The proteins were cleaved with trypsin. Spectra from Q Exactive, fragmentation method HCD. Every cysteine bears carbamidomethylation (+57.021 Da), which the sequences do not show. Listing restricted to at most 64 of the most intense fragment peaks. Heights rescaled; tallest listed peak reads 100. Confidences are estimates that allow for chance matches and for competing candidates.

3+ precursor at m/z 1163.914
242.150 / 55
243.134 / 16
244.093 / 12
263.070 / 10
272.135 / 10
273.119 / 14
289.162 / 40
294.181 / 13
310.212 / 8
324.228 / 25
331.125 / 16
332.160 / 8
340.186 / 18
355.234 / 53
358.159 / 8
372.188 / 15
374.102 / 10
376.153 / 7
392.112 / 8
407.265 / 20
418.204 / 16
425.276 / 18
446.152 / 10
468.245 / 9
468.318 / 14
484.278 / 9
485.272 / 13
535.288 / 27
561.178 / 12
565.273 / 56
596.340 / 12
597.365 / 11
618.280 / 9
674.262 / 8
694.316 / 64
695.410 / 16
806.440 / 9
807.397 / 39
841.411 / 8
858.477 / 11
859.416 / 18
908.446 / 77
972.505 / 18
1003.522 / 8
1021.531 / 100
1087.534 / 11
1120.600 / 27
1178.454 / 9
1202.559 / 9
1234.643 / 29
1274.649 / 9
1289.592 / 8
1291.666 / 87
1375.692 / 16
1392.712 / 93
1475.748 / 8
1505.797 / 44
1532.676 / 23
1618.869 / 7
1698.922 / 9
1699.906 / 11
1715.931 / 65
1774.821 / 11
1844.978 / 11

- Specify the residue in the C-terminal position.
  Arginine (R).

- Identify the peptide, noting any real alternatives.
  LQLLEDM[+15.9949]IDDSGADIEPIITGNVLTLEFENR
Chance of being right: 99%

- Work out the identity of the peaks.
  y2 = 289.162, y3 = 418.204, y4 = 565.273, y5 = 694.316, y6 = 807.397, y7 = 908.446, y8 = 1021.531, y9 = 1120.600, y10 = 1234.643, y11 = 1291.666, y12 = 1392.712, y13 = 1505.797, y14 = 1618.869, y15 = 1715.931, y15(2+) = 858.477, y16 = 1844.978, b2 = 242.150, b3 = 355.234, b4 = 468.318, b5 = 597.365, b7 = 859.416, b8 = 972.505, b9 = 1087.534, b10 = 1202.559, b11 = 1289.592, b14 = 1532.676, y2-NH3 = 272.135, y8-H2O = 1003.522, y12-NH3 = 1375.692, b7-H2O = 841.411, internal LE = 243.134, internal EN = 244.093, internal DM[+15.9949] = 263.070, internal TGN = 273.119, internal PII = 324.228, internal DSGA = 331.125, internal IEP = 340.186, internal LED = 358.159, internal TGNV = 372.188, internal EDM[+15.9949]-H2O = 374.102, internal DM[+15.9949]I = 376.153, internal EDM[+15.9949] = 392.112, internal PIIT = 425.276, internal QLLE = 484.278, internal PIITGN = 596.340